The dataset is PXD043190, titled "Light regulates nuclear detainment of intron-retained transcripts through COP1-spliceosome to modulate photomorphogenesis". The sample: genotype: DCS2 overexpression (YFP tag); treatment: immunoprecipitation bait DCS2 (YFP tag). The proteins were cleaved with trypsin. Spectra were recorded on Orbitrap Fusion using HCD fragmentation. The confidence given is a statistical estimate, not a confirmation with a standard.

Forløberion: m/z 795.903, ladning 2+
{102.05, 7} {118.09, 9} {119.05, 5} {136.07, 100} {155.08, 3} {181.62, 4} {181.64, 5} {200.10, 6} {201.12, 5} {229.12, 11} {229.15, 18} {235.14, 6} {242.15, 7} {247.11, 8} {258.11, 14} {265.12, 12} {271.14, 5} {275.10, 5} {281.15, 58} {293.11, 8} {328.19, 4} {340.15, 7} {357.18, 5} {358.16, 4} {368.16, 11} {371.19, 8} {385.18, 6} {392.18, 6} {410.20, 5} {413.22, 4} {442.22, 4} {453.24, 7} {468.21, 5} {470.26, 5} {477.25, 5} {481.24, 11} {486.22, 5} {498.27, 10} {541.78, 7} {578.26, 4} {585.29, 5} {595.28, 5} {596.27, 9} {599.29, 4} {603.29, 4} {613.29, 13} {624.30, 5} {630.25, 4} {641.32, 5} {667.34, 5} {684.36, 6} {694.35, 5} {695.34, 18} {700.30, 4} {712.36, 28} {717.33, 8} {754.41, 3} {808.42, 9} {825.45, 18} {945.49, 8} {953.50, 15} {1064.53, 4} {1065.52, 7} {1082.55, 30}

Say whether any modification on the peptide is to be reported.
No, nothing to report.

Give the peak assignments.
118.09,y1
281.15,y2
200.10,b3
271.14,b4
385.18,b5
498.27,b6
613.29,b7
712.36,b8
825.45,b9
953.50,b10
1082.55,b11
392.18,y3-H2O
368.16,b5-NH3
481.24,b6-NH3
595.28,b7-H2O
596.27,b7-NH3
694.35,b8-H2O
695.34,b8-NH3
808.42,b9-NH3
1064.53,b11-H2O
1065.52,b11-NH3
684.36,a8
201.12,int. LD-CO
229.12,int. LD
242.15,int. IQ
258.11,int. QE
265.12,int. EY-CO
275.10,int. EY-H2O
293.11,int. EY
328.19,int. LDV
357.18,int. QEV
358.16,int. EVE
371.19,int. IQE
470.26,int. VIQE
486.22,int. QEVE
102.05,Imm-E
136.07,Imm-Y

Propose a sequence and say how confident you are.
AGAANLDVIQEVEYV, probability 99%

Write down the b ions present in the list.
b3, b4, b5, b6, b7, b8, b9, b10 and b11.